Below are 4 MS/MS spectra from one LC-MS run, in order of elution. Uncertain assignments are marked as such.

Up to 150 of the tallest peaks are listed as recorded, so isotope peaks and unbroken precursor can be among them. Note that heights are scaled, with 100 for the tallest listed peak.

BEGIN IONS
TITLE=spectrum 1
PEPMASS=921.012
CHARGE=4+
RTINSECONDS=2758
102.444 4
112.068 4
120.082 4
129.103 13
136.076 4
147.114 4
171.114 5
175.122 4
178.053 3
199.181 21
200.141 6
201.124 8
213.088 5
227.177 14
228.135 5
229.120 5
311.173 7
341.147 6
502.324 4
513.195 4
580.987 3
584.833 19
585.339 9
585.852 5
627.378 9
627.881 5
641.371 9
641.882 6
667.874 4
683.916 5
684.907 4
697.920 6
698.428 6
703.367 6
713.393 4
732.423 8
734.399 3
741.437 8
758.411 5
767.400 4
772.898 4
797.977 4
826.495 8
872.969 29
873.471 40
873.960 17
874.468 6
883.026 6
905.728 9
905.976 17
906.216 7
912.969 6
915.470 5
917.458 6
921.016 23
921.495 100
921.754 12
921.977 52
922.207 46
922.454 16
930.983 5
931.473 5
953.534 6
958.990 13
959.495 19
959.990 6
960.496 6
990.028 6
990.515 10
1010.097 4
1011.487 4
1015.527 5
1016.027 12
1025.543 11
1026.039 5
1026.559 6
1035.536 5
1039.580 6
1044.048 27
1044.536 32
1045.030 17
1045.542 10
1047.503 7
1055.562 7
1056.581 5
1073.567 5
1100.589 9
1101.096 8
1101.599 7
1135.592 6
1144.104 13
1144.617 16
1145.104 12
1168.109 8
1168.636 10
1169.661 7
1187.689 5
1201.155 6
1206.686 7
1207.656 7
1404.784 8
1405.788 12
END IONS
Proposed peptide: LIEEKKAAGIDIISLGIGDPDQPTPDHIIEELIK (confidence 90%)
Interpreted peaks: 147.11: y1, 502.32: y4, 1206.69: y10, 1404.78: y12, 872.97: y15++, 958.99: y17++, 1015.53: y18++, 1044.05: y19++, 1100.59: y20++, 1144.10: y21++, 227.18: b2, 584.83: b11++, 641.37: b12++, 697.92: b13++, 741.44: b14++, 797.98: b15++, 826.50: b16++, 883.03: b17++, 129.10: y1-H2O, 758.41: y13-NH3++, 1035.54: y19-NH3++, 1135.59: y21-NH3++, 732.42: b14-H2O++, 199.18: a2, 921.02: precursor++++, 228.14: GIG internal, 341.15: PDQ internal, 585.34: b11++ isotope, 698.43: b13++ isotope, 873.47: y15++ isotope, 959.50: y17++ isotope, 959.99: y17++ 2nd isotope, 960.50: y17++ 3rd isotope, 1101.10: y20++ isotope, 1101.60: y20++ 2nd isotope, 1405.79: y12 isotope

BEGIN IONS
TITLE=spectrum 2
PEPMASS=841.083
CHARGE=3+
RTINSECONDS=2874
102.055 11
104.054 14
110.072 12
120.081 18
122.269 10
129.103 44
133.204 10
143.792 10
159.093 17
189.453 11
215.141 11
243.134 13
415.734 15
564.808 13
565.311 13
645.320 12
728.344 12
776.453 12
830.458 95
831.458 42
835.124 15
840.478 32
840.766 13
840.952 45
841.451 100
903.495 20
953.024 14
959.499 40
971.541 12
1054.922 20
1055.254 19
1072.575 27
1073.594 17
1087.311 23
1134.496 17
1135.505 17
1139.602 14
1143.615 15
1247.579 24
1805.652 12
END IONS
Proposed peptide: GGTEVHFGEYGLMALEPAWITSR (confidence 90%)
Interpreted peaks: 830.46: y7, 415.73: y7++, 959.50: y8, 1072.58: y9, 1143.62: y10, 728.34: b7, 1134.50: b11, 1247.58: b12, 215.14: IT internal, 243.13: LE internal, 102.06: immonium E, 104.05: immonium M, 110.07: immonium H, 120.08: immonium F, 159.09: immonium W, 831.46: y7 isotope, 1135.51: b11 isotope

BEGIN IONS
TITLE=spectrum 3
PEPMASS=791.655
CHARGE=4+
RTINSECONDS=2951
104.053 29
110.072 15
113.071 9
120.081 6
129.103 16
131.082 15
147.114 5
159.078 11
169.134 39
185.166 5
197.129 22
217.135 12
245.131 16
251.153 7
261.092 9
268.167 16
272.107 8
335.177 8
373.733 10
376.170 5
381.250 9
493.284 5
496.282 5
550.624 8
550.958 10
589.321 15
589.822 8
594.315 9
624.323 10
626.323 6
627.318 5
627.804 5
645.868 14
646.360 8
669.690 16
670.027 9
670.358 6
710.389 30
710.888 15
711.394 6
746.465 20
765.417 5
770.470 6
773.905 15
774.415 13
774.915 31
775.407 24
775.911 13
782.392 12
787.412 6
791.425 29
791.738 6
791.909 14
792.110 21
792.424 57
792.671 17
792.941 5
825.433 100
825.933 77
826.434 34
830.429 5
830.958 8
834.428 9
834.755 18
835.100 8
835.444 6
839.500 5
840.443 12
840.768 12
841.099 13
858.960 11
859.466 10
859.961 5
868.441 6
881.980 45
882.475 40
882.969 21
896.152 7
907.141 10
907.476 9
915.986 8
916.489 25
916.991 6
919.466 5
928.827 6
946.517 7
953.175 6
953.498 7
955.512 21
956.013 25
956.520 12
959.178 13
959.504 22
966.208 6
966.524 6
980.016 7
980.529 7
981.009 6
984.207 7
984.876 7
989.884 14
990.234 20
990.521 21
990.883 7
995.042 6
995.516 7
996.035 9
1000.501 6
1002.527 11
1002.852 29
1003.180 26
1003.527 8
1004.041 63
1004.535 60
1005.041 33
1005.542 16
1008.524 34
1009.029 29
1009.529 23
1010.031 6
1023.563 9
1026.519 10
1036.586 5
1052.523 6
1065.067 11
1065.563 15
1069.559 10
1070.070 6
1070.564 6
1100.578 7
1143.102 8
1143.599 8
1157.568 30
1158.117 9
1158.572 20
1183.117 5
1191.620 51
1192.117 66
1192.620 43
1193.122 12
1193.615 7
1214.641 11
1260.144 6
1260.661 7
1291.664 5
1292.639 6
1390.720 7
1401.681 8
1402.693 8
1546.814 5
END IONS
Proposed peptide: GTMELLHPFMPFITEEIWQRLPHQGR (confidence 90%)
Interpreted peaks: 594.32: y5, 496.28: y8++, 589.32: y9++, 645.87: y10++, 710.39: y11++, 774.92: y12++, 825.43: y13++, 550.62: y13+++, 881.98: y14++, 955.51: y15++, 1004.04: y16++, 669.69: y16+++, 1069.56: y17++, 1143.10: y18++, 1191.62: y19++, 1260.14: y20++, 840.44: y20+++, 1002.53: y24+++, 159.08: b2, 782.39: b7, 1026.52: b9, 1157.57: b10, 627.80: b11++, 1401.68: b12, 946.52: y15-H2O++, 995.04: y16-H2O++, 995.52: y16-NH3++, 1183.12: y19-NH3++, 272.11: b3-H2O, 627.32: b6-H2O, 1008.52: b9-H2O, 131.08: a2, 787.41: precursor-NH3++++, 217.14: PF-CO internal, 245.13: PF internal, 251.15: LH internal, 261.09: ME internal, 376.17: PFM internal, 493.28: ELLH internal, 104.05: immonium M, 110.07: immonium H, 120.08: immonium F, 550.96: y13+++ isotope, 589.82: y9++ isotope, 670.03: y16+++ isotope, 670.36: y16+++ 2nd isotope, 710.89: y11++ isotope, 711.39: y11++ 2nd isotope, 825.93: y13++ isotope, 826.43: y13++ 2nd isotope, 882.48: y14++ isotope, 882.97: y14++ 2nd isotope, 956.01: y15++ isotope, 956.52: y15++ 2nd isotope, 1004.54: y16++ isotope, 1005.04: y16++ 2nd isotope, 1005.54: y16++ 3rd isotope, 1009.53: b9-H2O isotope, 1070.07: y17++ isotope, 1070.56: y17++ 2nd isotope, 1143.60: y18++ isotope, 1158.57: b10 isotope, 1192.12: y19++ isotope, 1192.62: y19++ 2nd isotope, 1193.12: y19++ 3rd isotope, 1402.69: b12 isotope

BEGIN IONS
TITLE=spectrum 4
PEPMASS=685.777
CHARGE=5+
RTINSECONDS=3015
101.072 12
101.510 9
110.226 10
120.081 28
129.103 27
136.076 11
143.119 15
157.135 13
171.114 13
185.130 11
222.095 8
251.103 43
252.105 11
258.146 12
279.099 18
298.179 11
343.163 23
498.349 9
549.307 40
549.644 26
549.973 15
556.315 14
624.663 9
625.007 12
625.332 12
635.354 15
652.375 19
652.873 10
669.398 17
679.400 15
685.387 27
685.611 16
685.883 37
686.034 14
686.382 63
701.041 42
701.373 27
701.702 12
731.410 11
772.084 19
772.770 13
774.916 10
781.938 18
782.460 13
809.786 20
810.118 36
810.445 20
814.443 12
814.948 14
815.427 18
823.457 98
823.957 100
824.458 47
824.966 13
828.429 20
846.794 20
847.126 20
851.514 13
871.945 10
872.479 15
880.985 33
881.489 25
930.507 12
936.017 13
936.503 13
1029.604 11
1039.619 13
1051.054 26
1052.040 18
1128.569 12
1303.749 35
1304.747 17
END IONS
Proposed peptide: KAAGIDIISLGIGDPDQPTPDHIIEELIKEAR (confidence 60%) or something else (confidence 40%)
Interpreted peaks: 781.94: y13++, 880.99: y15++, 1051.05: y18++, 701.04: y18+++, 556.32: b6, 669.40: b7, 1039.62: b11, 823.46: y14-H2O++, 936.02: y16-H2O++, 936.50: y16-NH3++, 1128.57: y20-NH3++, 652.38: b7-NH3, 851.51: b9-H2O, 872.48: b18-H2O++, 258.15: SLG internal, 343.16: GIGD internal, 101.07: immonium Q, 701.37: y18+++ isotope, 701.70: y18+++ 2nd isotope, 823.96: y14-H2O++ isotope, 824.46: y14-H2O++ 2nd isotope, 824.97: y14-H2O++ 3rd isotope, 881.49: y15++ isotope

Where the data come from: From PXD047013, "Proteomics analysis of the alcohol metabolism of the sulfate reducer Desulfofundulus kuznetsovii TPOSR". Derived from Desulfofundulus sp. TPOSR. Experimental condition: strain: TPOSR (DSM 110707); genome: GCF_011393055.1; material: cells; treatment: lactate (20 mM) as electron donor; time: mid-exponential phase. The protease used was trypsin. The instrument in this experiment was Orbitrap Exploris 480; ions were fragmented by HCD.